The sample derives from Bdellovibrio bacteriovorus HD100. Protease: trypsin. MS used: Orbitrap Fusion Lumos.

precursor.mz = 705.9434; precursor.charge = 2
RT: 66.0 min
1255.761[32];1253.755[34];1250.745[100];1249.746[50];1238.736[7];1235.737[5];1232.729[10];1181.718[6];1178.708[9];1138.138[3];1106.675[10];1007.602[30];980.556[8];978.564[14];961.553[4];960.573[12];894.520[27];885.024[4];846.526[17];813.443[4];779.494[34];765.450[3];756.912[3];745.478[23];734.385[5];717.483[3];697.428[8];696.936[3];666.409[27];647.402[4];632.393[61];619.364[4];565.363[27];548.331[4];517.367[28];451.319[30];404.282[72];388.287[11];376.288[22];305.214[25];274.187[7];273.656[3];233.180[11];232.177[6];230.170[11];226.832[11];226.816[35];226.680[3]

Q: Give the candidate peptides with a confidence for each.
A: {"(tmtpro)-VIDLTNK(tmtpro)": 0.85, "(tmtpro)-VLDLTNK(tmtpro)": 0.10}

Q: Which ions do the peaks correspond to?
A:
- 451.319: y1
- 565.363: y2
- 666.409: y3
- 779.494: y4
- 894.520: y5
- 1007.602: y6
- 404.282: b1
- 517.367: b2
- 632.393: b3
- 745.478: b4
- 846.526: b5
- 960.573: b6
- 548.331: y2-17
- 376.288: a1
- 717.483: a4
- 696.936: prec-18^2
- 697.428: prec-17^2
- 305.214: cleaved tag

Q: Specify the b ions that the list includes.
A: b1, b2, b3, b4, b5 and b6.

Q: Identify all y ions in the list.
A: y1, y2, y3, y4, y5 and y6.

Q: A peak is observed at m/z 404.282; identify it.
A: The ion at m/z 404.282 is b1, corresponding to the first residue (V), charge 1+.